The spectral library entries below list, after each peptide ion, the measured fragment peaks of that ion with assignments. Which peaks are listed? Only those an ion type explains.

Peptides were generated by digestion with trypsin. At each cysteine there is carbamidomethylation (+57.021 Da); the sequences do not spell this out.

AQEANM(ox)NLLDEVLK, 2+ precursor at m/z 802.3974
> 147.116 <320> "y1+"
> 200.105 <480> "b2+"
> 329.152 <320> "b3+"
> 488.298 <480> "y4+"
> 514.217 <320> "b5+"
> 770.398 <946> "p-CH4SO++"
> 793.885 <640> "p-NH3++"
> 1204.601 <953> "y10+"
> 1245.574 <473> "b11+"
> 1275.625 <999> "y11+"
> 1340.691 <953> "y12-CH4SO+"
> 1404.702 <633> "y12+"
P(correct): 99%

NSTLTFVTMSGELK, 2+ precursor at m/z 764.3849
> 202.082 <152> "b2+"
> 285.120 <253> "b3-H2O+"
> 303.131 <170> "b3+"
> 398.201 <215> "b4-H2O+"
> 416.224 <88> "b4+"
> 446.247 <139> "y4+"
> 449.232 <91> "internal TFVT"
> 499.255 <127> "b5-H2O+"
> 517.258 <151> "b5+"
> 533.289 <180> "y5+"
> 654.850 <165> "y12-H2O++"
> 664.333 <165> "b6+"
> 746.394 <88> "b7-NH3+"
> 864.443 <380> "b8+"
> 995.495 <187> "b9+"
> 1011.515 <520> "y9+"
> 1112.561 <999> "y10+"
> 1225.657 <291> "y11+"
> 1326.693 <229> "y12+"
P(correct): 99%